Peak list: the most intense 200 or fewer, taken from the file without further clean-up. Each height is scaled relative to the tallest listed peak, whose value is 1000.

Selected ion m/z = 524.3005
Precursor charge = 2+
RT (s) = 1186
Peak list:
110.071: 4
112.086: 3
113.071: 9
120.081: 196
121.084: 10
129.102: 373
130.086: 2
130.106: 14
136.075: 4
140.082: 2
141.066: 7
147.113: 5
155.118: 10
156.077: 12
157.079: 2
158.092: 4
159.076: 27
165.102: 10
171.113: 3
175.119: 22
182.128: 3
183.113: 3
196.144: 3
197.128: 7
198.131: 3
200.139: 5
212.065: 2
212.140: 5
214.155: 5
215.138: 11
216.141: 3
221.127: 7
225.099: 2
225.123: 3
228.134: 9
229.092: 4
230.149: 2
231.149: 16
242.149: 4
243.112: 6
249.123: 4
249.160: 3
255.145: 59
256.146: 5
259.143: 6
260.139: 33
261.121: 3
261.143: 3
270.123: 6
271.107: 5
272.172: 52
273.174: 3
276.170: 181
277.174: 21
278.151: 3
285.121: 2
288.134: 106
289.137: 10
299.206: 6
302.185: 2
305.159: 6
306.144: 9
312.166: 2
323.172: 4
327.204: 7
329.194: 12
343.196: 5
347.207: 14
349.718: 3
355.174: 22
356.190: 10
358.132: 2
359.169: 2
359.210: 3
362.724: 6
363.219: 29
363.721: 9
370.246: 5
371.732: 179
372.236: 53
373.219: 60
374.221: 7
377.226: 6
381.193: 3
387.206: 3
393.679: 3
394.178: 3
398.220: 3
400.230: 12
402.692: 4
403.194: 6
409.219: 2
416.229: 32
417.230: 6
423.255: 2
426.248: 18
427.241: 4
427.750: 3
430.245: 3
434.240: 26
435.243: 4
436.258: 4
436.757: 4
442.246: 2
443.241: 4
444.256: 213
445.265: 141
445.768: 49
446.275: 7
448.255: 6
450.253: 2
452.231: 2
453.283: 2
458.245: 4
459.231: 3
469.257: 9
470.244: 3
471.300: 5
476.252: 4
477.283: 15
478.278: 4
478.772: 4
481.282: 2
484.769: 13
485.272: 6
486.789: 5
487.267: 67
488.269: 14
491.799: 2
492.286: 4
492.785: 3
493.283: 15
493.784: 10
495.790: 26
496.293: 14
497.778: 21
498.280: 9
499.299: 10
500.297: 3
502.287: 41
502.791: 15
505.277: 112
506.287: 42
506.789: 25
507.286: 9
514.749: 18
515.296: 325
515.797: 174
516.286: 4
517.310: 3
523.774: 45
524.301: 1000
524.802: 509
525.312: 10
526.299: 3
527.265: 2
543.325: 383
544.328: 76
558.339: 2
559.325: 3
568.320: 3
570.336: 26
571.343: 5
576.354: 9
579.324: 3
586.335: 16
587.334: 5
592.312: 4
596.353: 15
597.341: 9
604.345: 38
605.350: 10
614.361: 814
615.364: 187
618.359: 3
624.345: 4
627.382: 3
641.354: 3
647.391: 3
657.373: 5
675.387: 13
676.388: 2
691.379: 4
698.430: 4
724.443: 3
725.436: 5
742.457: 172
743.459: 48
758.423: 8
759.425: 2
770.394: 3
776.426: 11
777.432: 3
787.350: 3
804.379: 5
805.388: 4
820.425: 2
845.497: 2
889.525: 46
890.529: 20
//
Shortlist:
* GTFKAVATPR 0.99
Elemental formula: C47H78N14O13
Monoisotopic mass: 1046.5873 Da
Explained intensity: 81%
Observed mass: 1046.586 Da
Matched peaks: 112.09 imm. R-NH3, 120.08 imm. F, 121.08 imm. F iso1, 141.07 b2-H2O, 158.09 y1-NH3, 159.08 b2, 171.11 AV internal, 175.12 y1, 200.14 KA internal, 221.13 TF-CO internal, 242.15 AVA internal, 249.12 TF internal, 255.15 y2-NH3, 256.15 y2-NH3 iso1, 272.17 y2, 273.17 y2 iso1, 276.17 FK internal, 277.17 FK internal iso1, 278.15 a3, 288.13 b3-H2O, 289.14 b3-H2O iso1, 299.21 KAV internal, 306.14 b3, 343.20 AVAT internal, 347.21 FKA internal, 356.19 y3-NH3, 362.72 y7-H2O++, 363.22 y7-NH3++, 363.72 y7-NH3++ iso1, 370.25 KAVA internal, 371.73 y7++, 372.24 y7++ iso1, 373.22 y3, 374.22 y3 iso1, 416.23 b4-H2O, 417.23 b4-H2O iso1, 426.25 y4-H2O, 434.24 b4, 435.24 b4 iso1, 436.26 y8-H2O++, 436.76 y8-NH3++, 444.26 y4, 446.28 FKAV internal, 448.26 TFKA internal, 477.28 a5, 486.79 y9-H2O++, 487.27 b5-H2O, 488.27 b5-H2O iso1, 495.79 y9++, 496.29 y9++ iso1, 505.28 b5, 515.30 prec-H2O++, 515.80 prec-H2O++ iso1, 524.30 prec++, 524.80 prec++ iso1, 526.30 y5-NH3, 543.33 y5, 544.33 y5 iso1, 576.35 a6, 586.34 b6-H2O, 587.33 b6-H2O iso1, 596.35 y6-H2O, 597.34 y6-NH3, 604.35 b6, 605.35 b6 iso1, 614.36 y6, 615.36 y6 iso1, 647.39 a7, 657.37 b7-H2O, 675.39 b7, 676.39 b7 iso1, 724.44 y7-H2O, 725.44 y7-NH3, 742.46 y7, 743.46 y7 iso1, 758.42 b8-H2O, 759.43 b8-H2O iso1, 776.43 b8, 777.43 b8 iso1, 889.53 y8, 890.53 y8 iso1

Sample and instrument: Sample details: run type: standard. Ions fragmented via HCD. No biological sample was used; the peptides were synthesised.